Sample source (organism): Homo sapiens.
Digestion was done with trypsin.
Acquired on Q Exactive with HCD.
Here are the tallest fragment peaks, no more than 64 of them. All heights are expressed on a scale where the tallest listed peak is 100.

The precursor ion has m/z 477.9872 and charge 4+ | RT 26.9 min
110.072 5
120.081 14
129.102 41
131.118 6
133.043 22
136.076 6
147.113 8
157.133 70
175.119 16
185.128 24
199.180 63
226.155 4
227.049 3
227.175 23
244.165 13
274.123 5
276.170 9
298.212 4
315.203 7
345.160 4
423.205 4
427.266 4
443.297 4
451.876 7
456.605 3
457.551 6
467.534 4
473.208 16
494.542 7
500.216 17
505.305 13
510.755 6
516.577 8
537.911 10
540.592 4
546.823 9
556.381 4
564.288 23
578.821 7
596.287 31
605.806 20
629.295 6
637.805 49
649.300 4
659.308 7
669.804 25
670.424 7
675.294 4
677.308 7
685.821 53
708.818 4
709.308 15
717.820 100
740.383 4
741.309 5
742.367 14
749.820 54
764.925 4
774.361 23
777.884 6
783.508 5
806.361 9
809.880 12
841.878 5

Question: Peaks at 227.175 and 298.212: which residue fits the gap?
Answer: The residue matching the gap of 71.037 is alanine (A), residue mass 71.037.

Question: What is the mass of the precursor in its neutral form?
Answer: First m/z − 1.00728, then × 4: 1907.920 Da.

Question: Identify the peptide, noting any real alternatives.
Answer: ILALC[+57.0215]M[+15.9949]GNHELYM[+15.9949]RR
Confidence in the match: 99%

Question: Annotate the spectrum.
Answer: y11-64^2+ at 717.820; a2 at 199.180; y11^2+ at 749.820; y10-64^2+ at 637.805; y9^2+ at 596.287; y10^2+ at 669.804; b2 at 227.175; y9-64^2+ at 564.288; y12-64^2+ at 774.361; immonium C(cam) at 133.043; y11^3+ at 500.216; y1 at 175.119; y13-64^2+ at 809.880; y12^3+ at 537.911; y12^2+ at 806.361; y7^2+ at 510.755; immonium Y at 136.076; y13^2+ at 841.878; immonium H at 110.072; y11-17^2+ at 741.309; int ALC[+57.0215] at 345.160; b3 at 298.212
Apparently also in the isolation window: FKM[+15.9949]PEINIKAPK [z=3] - y1 at 147.113; y2 at 244.165; b2 at 276.170; y3 at 315.203; b3 at 423.205; y4 at 443.297; y5 at 556.381; b5 at 649.300; y6 at 670.424; y7 at 783.508